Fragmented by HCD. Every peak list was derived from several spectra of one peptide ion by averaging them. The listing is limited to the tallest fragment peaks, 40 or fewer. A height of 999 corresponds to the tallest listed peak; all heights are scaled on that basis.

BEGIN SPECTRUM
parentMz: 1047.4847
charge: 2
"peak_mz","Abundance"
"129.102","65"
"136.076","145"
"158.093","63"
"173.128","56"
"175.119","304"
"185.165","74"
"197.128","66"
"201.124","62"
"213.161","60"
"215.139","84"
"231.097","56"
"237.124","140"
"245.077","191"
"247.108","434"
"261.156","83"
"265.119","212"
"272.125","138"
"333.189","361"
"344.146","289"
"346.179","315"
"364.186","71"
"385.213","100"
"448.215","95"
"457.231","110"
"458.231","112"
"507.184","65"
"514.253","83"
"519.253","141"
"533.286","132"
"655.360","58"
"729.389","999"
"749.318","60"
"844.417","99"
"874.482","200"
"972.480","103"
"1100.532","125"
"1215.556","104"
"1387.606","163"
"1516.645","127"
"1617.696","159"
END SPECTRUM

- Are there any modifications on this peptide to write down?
  No modification to report.

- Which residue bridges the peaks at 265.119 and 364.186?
  The difference is 99.067, which corresponds to valine (V), residue mass 99.068.

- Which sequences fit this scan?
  {"YTVLTEGDDQQDPIADSAR": 0.99}

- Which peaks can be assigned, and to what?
  175.119 → y1
333.189 → y3
448.215 → y4
519.253 → y5
729.389 → y7
844.417 → y8
972.480 → y9
1100.532 → y10
1215.556 → y11
1387.606 → y13
1516.645 → y14
1617.696 → y15
265.119 → b2
364.186 → b3
158.093 → y1-17
247.108 → b2-18
346.179 → b3-18
237.124 → a2
173.128 → internal TV-28
185.165 → internal VL-28
197.128 → internal LT-18
201.124 → internal TV
213.161 → internal VL
215.139 → internal LT
231.097 → internal TE
136.076 → immonium Y

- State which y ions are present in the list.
  y1, y3, y4, y5, y7, y8, y9, y10, y11, y13, y14 and y15.

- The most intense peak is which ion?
  The peak at m/z 729.389 is y7: the last 7 residues (PIADSAR), charge 1+.

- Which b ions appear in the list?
  b2 and b3.

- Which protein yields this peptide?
  Flagellum-specific ATP synthase (fliI, P52612), residues 326 to 344.